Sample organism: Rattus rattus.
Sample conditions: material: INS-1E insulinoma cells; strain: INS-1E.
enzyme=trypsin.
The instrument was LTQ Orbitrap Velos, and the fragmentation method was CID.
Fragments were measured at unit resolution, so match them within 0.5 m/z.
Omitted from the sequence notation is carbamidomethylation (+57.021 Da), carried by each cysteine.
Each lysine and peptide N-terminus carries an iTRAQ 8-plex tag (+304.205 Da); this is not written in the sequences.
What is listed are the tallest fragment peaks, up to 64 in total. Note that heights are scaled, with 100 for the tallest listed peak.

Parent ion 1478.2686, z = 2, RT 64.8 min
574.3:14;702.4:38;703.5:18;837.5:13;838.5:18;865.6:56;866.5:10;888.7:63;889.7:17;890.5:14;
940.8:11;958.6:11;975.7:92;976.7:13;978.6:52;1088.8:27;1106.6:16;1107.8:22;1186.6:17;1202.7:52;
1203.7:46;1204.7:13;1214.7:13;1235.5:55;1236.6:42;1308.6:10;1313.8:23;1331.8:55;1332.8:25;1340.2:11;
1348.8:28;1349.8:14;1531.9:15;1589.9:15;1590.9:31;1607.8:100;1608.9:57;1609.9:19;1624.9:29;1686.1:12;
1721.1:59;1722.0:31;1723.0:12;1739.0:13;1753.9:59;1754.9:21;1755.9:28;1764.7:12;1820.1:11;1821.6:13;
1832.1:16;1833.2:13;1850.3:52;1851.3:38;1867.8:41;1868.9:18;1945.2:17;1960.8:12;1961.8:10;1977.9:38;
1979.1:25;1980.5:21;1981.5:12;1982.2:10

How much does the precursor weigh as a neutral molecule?
Taking the proton mass 1.00728 off the m/z and then multiplying by 2 gives 2954.523 Da.

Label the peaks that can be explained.
702.4 is b4 | 703.5 is b4 13C | 837.5 is a5 | 865.6 is b5 | 866.5 is b5 13C | 888.7 is y8 | 889.7 is y8 13C | 958.6 is y9-NH3 | 975.7 is y9 | 976.7 is y9 13C | 978.6 is b6 | 1088.8 is y10 | 1106.6 is b7 | 1202.7 is y11 | 1203.7 is y11 13C | 1235.5 is b8 | 1236.6 is b8 13C | 1313.8 is y12-H2O | 1331.8 is y12 | 1332.8 is y12 13C | 1348.8 is b9 | 1349.8 is b9 13C | 1589.9 is y14-H2O | 1607.8 is y14 | 1608.9 is y14 13C | 1624.9 is b11 | 1721.1 is y15 | 1722.0 is y15 13C | 1753.9 is b12 | 1754.9 is b12 13C | 1832.1 is y16-H2O | 1833.2 is y16-H2O 13C | 1850.3 is y16 | 1851.3 is y16 13C | 1867.8 is b13 | 1868.9 is b13 13C | 1977.9 is y17

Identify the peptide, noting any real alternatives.
#1 GPNEYIQEIEFENLSPGSVIIFR: 99%

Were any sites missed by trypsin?
Count: 0.

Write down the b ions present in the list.
b4, b5, b6, b7, b8, b9, b11, b12 and b13.